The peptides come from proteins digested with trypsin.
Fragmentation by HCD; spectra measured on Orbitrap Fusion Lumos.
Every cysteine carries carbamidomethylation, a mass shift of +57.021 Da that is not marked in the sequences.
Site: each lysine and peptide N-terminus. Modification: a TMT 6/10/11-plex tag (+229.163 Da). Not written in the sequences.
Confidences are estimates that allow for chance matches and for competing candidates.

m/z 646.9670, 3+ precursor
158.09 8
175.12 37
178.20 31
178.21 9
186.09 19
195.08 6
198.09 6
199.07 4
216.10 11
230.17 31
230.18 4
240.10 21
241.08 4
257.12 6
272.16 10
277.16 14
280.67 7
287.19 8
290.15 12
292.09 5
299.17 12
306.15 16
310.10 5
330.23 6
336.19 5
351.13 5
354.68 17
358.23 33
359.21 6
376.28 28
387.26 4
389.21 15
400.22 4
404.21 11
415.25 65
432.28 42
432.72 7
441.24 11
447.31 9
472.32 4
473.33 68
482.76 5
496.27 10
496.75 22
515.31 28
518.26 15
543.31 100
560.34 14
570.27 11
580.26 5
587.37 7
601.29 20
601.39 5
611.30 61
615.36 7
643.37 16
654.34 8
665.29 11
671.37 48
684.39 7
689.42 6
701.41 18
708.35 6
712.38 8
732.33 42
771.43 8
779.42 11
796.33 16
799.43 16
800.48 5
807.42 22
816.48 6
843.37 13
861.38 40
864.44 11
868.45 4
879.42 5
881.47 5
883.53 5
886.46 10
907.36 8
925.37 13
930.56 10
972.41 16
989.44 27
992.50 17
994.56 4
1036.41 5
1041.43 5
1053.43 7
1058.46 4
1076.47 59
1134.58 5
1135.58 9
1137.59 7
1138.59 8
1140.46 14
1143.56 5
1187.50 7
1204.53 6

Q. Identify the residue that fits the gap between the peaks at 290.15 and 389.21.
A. The distance between the peaks is 99.06, which fits the residue mass of valine (V), 99.07.

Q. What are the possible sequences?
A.
* GAGQQQSQEMM(ox)EVDR - good

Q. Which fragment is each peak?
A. 158.09 y1-NH3; 175.12 y1; 230.17 cleaved tag; 257.12 internal-AGQ; 287.19 b1; 290.15 y2; 330.23 a2; 358.23 b2; 387.26 a3; 389.21 y3; 415.25 b3; 515.31 a4; 518.26 y4; 543.31 b4; 601.29 y5-CH4SO; 643.37 a5; 654.34 b5-NH3; 665.29 y5; 671.37 b5; 732.33 y6-CH4SO; 771.43 a6; 796.33 y6; 799.43 b6; 861.38 y7-CH4SO; 868.45 b7-H2O; 886.46 b7; 907.36 y7-H2O; 925.37 y7; 989.44 y8-CH4SO; 1036.41 y8-NH3; 1053.43 y8; 1076.47 y9-CH4SO; 1140.46 y9; 1143.56 b9; 1204.53 y10-CH4SO
Probable co-eluting peptide: EHDPVGQM(ox)VNNPK (3+), giving 376.28 y1; 473.33 y2; 496.27 b2; 587.37 y3; 611.30 b3; 701.41 y4; 708.35 b4; 800.48 y5; 807.42 b5; 864.44 b6; 992.50 b7